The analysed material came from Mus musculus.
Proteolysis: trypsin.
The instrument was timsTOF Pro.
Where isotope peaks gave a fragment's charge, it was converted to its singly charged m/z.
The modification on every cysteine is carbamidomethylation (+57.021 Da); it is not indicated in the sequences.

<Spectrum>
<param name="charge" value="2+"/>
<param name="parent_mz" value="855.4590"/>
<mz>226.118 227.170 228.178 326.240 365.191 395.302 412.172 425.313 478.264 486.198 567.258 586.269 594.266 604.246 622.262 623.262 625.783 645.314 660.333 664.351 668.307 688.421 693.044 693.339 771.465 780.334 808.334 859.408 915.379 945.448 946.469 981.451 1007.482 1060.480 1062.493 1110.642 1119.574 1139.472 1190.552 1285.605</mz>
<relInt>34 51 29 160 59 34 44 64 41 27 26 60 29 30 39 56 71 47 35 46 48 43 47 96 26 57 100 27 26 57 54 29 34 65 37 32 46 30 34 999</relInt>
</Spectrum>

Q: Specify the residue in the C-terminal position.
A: It is lysine (K).

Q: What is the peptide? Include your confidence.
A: LLVVPQDGSHWLSMK
Posterior probability: 99%
Other contenders: nothing close

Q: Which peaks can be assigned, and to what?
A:
226.118  int PQ
326.240  b3
365.191  y3
425.313  b4
478.264  y4
586.269  y10-NH3(2+)
664.351  y5
945.448  y8
1060.480  y9
1285.605  y11

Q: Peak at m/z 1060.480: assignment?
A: The peak at m/z 1060.480 is the ion y9, which here means the last 9 residues (DGSHWLSMK), charge 1+.

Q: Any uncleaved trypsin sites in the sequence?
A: No site was missed.